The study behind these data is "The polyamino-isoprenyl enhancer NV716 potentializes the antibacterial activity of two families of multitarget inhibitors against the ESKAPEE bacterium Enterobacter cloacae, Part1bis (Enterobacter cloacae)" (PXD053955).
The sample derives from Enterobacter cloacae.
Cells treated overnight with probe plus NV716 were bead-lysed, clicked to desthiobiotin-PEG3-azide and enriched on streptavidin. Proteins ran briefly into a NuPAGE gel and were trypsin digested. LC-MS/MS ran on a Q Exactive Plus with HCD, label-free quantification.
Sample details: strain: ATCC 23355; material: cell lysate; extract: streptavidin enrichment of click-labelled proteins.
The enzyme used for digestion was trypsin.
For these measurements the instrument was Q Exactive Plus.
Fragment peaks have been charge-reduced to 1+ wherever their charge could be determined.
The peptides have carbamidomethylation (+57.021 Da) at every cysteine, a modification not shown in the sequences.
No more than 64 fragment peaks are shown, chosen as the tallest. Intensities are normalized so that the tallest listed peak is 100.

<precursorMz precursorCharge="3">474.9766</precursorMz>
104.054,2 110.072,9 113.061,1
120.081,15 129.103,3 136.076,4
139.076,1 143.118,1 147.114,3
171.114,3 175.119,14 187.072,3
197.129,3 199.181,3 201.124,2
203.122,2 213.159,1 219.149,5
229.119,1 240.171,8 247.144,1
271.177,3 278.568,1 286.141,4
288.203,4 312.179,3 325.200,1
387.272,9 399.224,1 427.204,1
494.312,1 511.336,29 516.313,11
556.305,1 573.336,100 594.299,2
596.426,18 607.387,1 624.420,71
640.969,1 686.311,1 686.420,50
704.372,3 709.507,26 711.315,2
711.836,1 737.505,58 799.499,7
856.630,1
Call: RVVVGLLLGEVIR
Confidence: very strong
Modifications: none; Precursor mass error: -0.2 ppm; Matched intensity: 85%; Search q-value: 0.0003; Protein's organism: Enterobacter cloacae
Explained peaks: 175.12 [y1] | 288.20 [y2] | 387.27 [y3] | 516.31 [y4] | 573.34 [y5] | 686.42 [y6] | 799.50 [y7] | 511.34 [b5] | 624.42 [b6] | 737.51 [b7] | 271.18 [y2-NH3] | 556.31 [y5-NH3] | 219.15 [b4-NH3(2+)] | 494.31 [b5-NH3] | 607.39 [b6-NH3] | 596.43 [a6] | 709.51 [a7] | 143.12 [internal GL-CO] | 171.11 [internal GL] | 187.07 [internal GE] | 201.12 [internal EV-CO] | 213.16 [internal VI] | 229.12 [internal EV] | 286.14 [internal GEV] | 399.22 [internal LGEV]